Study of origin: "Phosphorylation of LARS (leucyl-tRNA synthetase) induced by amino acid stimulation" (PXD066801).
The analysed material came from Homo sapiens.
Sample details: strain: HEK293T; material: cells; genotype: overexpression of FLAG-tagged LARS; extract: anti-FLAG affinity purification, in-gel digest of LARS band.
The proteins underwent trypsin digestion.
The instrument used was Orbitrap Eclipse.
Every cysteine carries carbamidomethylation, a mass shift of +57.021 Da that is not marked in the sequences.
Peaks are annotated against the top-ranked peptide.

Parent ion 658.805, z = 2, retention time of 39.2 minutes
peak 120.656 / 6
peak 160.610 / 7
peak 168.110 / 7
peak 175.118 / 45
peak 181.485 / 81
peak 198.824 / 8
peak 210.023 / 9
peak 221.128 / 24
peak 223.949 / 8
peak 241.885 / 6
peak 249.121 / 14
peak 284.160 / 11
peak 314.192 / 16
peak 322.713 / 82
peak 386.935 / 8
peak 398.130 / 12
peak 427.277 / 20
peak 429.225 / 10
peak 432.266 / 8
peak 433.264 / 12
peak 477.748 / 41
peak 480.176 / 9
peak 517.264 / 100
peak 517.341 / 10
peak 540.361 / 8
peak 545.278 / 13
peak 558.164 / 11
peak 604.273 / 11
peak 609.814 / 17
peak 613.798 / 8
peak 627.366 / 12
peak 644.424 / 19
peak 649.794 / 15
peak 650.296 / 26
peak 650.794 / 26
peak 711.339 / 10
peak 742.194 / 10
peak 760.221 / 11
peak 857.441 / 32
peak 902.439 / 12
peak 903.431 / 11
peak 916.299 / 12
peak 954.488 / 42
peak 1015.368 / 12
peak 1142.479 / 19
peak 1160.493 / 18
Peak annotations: y1 175.12; y2-NH3 314.19; y5²⁺ 322.71; b4 398.13; y3-NH3 427.28; y8²⁺ 517.26; y4-NH3 540.36; b5 558.16; y5 644.42; precursor-H2O²⁺ 649.79; precursor-NH3²⁺ 650.30; precursor-NH3²⁺ isotope 650.79; b7 760.22; y7-NH3 902.44; b10 1142.48
Proposed sequence: [Gln->pyro-Glu]-QGDNCDSIIRR, probability 98%
Calculated monoisotopic mass: 1315.5939 Da
Share of listed intensity explained: 46%
Protein: Leucine--tRNA ligase, cytoplasmic (LARS1, Q9P2J5)
Measured neutral mass: 1315.595 Da
Stretches of unproven order: Q1-D3, I8-R10